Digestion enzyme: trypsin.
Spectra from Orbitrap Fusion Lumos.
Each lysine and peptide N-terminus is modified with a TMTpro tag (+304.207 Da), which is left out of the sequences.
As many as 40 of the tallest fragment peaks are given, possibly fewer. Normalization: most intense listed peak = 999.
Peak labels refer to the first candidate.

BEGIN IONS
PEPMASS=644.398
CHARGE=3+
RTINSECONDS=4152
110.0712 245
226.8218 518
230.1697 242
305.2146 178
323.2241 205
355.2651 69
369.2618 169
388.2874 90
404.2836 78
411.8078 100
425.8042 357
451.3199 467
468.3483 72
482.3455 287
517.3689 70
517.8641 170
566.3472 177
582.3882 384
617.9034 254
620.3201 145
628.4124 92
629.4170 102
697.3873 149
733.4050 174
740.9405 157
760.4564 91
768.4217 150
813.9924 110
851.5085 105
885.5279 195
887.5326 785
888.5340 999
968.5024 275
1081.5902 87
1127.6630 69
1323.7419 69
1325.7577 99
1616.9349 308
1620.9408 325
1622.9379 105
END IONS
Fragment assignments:
- 451.3199: y1
- 582.3882: b5^2
- 425.8042: b2^2
- 482.3455: b3^2
- 968.5024: y6
- 617.9034: b6^2
- 305.2146: cleaved tag
- 566.3472: y2
- 517.8641: b4^2
- 369.2618: b1^2
- 740.9405: b8^2
- 768.4217: y4
- 697.3873: y3
- 1081.5902: y7
Top hit: KLIAEAMDK
How sure: 99%
Lower-ranked matches: none
Molecular formula: C68[13C]21H154N14[15N]6O23S | Monoisotopic mass: 1930.1743 Da | Intensity explained: 37% | Bonds covered: 8 of 8 | Neutral mass: 1930.172 Da | Peptide ends: one end was not made by the enzyme